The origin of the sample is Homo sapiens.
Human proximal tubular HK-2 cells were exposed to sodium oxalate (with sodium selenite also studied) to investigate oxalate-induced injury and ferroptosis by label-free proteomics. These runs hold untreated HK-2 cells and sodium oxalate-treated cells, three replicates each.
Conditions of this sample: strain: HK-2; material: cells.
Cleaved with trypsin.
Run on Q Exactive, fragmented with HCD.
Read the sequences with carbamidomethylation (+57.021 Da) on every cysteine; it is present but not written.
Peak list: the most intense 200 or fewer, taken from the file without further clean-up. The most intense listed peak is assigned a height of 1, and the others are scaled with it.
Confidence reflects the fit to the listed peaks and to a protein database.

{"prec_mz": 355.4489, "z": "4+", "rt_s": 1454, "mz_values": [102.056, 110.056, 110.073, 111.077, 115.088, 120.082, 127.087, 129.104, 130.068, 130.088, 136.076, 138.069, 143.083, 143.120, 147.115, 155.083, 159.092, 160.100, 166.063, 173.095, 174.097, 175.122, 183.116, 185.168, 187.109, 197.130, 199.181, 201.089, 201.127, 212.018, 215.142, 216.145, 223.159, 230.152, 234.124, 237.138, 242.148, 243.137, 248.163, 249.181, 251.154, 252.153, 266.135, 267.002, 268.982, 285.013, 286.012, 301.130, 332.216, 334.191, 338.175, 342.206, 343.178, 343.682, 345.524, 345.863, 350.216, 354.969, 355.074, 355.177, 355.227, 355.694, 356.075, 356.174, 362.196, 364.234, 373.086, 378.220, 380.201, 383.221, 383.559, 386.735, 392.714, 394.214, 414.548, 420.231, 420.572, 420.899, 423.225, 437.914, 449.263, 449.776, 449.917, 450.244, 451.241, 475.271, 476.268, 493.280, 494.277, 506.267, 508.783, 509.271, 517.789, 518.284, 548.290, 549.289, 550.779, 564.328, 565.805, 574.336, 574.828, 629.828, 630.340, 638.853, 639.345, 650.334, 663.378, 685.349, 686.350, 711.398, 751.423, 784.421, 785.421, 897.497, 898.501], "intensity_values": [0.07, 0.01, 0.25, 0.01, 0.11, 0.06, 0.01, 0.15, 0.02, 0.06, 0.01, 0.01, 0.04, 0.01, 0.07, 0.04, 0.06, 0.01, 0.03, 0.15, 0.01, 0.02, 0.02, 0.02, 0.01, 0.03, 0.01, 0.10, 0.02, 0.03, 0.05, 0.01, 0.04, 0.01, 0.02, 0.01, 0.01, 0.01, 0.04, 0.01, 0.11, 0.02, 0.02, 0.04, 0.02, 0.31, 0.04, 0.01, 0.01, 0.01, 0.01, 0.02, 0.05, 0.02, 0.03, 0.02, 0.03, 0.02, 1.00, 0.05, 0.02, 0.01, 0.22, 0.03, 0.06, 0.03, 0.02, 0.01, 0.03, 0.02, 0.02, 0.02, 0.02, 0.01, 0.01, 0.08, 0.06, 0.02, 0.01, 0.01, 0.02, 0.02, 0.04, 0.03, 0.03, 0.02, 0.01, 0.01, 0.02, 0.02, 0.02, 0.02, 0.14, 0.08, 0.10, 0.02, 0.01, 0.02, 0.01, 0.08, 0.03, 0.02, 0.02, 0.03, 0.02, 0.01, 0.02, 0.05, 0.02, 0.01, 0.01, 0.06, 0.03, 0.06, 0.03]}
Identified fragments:
- 102.056: Imm-E
- 110.073: Imm-H
- 111.077: Imm-H M+1
- 115.088: a2
- 129.104: y1-H2O
- 130.088: y1-NH3
- 143.083: b2
- 147.115: y1
- 159.092: Imm-W
- 173.095: y3-NH3^2
- 230.152: y2-H2O
- 248.163: y2
- 266.135: y4-NH3^2
- 343.178: y5^2
- 343.682: y5^2 M+1
- 345.524: y8^3
- 383.221: y9^3
- 383.559: y9^3 M+1
- 392.714: y6^2
- 449.263: y7^2
- 449.917: y11^3
- 493.280: internal ELHL
- 508.783: y8-H2O^2
- 509.271: y8-NH3^2
- 517.789: y8^2
- 548.290: y4
- 549.289: y4 M+1
- 574.336: y9^2
- 630.340: y10-NH3^2
- 638.853: y10^2
- 685.349: y5
- 686.350: y5 M+1
- 784.421: y6
- 785.421: y6 M+1
- 897.497: y7
- 898.501: y7 M+1
Candidates, best first: {"AAELHLVHWNTK": "very strong, 99%"}
Chemical formula: C65H99N19O17
Calculated monoisotopic mass: 1417.7466 Da
Intensity explained: 36%
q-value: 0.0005
Residues the ladder does not order: W9-N10